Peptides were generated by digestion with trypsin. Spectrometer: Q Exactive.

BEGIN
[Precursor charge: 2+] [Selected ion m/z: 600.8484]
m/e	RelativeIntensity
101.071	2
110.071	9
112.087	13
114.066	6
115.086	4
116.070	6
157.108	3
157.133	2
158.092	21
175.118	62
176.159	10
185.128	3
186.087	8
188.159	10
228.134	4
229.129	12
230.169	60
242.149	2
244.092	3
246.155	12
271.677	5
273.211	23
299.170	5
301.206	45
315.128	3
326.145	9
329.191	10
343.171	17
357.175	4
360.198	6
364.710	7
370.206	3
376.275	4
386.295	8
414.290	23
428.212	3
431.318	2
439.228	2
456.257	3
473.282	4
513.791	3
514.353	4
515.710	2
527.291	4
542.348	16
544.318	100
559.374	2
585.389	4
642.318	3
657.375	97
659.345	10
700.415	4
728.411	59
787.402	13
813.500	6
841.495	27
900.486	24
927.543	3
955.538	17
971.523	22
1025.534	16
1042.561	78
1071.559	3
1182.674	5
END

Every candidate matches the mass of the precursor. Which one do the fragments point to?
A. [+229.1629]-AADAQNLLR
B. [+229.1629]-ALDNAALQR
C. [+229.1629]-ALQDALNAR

Answer: C, [+229.1629]-ALQDALNAR. Matched b and y ions: 3 for A, 5 for B and 15 for C.

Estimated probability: 99%
Peak annotations: 175.12 (y1), 246.16 (y2), 360.20 (y3), 473.28 (y4), 544.32 (y5), 659.35 (y6), 787.40 (y7), 900.49 (y8), 301.21 (b1), 414.29 (b2), 542.35 (b3), 657.38 (b4), 728.41 (b5), 841.50 (b6), 955.54 (b7), 157.11 (y1-H2O), 158.09 (y1-NH3), 229.13 (y2-NH3), 343.17 (y3-NH3), 456.26 (y4-NH3), 527.29 (y5-NH3), 642.32 (y6-NH3), 273.21 (a1), 386.30 (a2), 514.35 (a3), 700.42 (a5), 813.50 (a6), 927.54 (a7), 157.13 (int(AL-CO)), 185.13 (int(AL)), 186.09 (int(NA)), 228.13 (int(LN)), 242.15 (int(LQ)), 244.09 (int(QD)), 299.17 (int(ALN)), 315.13 (int(QDA)), 357.18 (int(LQD)), 370.21 (int(ALNA)), 428.21 (int(LQDA)), 101.07 (Imm-Q), 112.09 (Imm-R-NH3), 230.17 (intact tag)